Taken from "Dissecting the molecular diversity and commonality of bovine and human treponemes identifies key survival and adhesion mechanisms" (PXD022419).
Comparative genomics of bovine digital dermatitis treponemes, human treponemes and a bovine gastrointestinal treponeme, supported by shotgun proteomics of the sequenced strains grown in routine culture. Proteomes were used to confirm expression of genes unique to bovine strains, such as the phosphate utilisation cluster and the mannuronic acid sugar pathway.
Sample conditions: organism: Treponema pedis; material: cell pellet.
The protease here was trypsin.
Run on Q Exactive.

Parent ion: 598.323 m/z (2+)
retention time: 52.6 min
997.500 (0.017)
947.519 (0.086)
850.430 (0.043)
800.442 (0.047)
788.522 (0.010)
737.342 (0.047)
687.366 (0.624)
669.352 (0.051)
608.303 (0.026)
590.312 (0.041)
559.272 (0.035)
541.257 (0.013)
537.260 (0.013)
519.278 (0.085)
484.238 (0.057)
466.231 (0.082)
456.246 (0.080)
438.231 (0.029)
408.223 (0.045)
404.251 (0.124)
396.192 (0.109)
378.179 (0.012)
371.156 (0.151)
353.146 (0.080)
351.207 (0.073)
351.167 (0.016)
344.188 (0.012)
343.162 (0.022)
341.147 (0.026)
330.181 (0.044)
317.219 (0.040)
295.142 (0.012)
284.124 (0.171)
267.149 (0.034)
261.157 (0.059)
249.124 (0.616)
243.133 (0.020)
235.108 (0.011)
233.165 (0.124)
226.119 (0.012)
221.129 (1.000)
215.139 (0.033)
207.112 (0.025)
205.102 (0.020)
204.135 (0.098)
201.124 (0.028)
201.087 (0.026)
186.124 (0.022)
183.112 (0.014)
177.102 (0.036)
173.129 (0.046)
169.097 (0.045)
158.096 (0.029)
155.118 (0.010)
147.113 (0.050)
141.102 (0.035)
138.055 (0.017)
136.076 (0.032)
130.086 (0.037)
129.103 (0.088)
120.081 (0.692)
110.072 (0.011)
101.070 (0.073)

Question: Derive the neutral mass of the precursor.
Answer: 1194.631 Da, calculated as (m/z − 1.00728) × 2.

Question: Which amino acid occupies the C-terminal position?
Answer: Lysine (K).

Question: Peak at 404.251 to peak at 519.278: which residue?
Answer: Spacing 115.027 -> aspartate (D), residue mass 115.027.

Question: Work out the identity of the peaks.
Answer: {"147.113": "y1", "204.135": "y2", "317.219": "y3", "404.251": "y4", "519.278": "y5", "590.312": "y6", "687.366": "y7", "344.188": "y7++", "947.519": "y9", "249.124": "b2", "396.192": "b3", "129.103": "y1-H2O", "130.086": "y1-NH3", "186.124": "y2-H2O", "669.352": "y7-H2O", "378.179": "b3-H2O", "221.129": "a2", "141.102": "int. PA-CO", "169.097": "int. PA", "267.149": "int. FF-CO", "284.124": "int. PAD", "295.142": "int. FF", "371.156": "int. PADS", "484.238": "int. PADSL", "120.081": "Imm-F"}

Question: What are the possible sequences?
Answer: TFFIPADSLGK [0.99]
Apparently also in the isolation window: LSFLEAEFNK (2+), giving b2 201.124, y2 261.157, y3 408.223, y5 608.303, y6 737.342, y7 850.430, y8 997.500